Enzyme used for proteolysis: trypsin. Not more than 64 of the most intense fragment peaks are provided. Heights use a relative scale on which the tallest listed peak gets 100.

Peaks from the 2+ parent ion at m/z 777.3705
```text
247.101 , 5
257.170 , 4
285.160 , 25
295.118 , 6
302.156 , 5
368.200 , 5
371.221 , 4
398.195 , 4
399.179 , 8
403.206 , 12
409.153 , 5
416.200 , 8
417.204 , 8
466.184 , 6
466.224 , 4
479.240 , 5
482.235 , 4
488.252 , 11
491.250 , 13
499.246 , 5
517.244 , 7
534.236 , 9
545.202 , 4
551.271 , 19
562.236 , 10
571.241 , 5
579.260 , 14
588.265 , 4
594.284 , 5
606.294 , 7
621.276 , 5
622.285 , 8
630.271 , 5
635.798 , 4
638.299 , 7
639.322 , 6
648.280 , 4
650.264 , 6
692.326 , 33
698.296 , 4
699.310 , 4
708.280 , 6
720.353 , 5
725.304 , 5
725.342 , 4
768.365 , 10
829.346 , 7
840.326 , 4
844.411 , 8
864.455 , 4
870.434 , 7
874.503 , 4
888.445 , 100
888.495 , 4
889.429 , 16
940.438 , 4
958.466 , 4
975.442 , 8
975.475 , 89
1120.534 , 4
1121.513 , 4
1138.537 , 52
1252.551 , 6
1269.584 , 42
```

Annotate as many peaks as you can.
491.250 is y4, 692.326 is y6, 888.445 is y8, 975.475 is y9, 488.252 is y9(2+), 1138.537 is y10, 1269.584 is y11, 720.353 is y13(2+), 285.160 is b3, 416.200 is b4, 579.260 is b5, 588.265 is y5-NH3, 870.434 is y8-H2O, 958.466 is y9-NH3, 479.240 is y9-H2O(2+), 1120.534 is y10-H2O, 1121.513 is y10-NH3, 1252.551 is y11-NH3, 398.195 is b4-H2O, 399.179 is b4-NH3, 562.236 is b5-NH3, 648.280 is b6-H2O, 844.411 is b8-H2O, 551.271 is a5, 768.365 is precursor-H2O(2+), 302.156 is internal GIM

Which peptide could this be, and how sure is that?
NGIMYSPVSNTNEK - 0.99

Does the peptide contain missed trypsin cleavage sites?
None.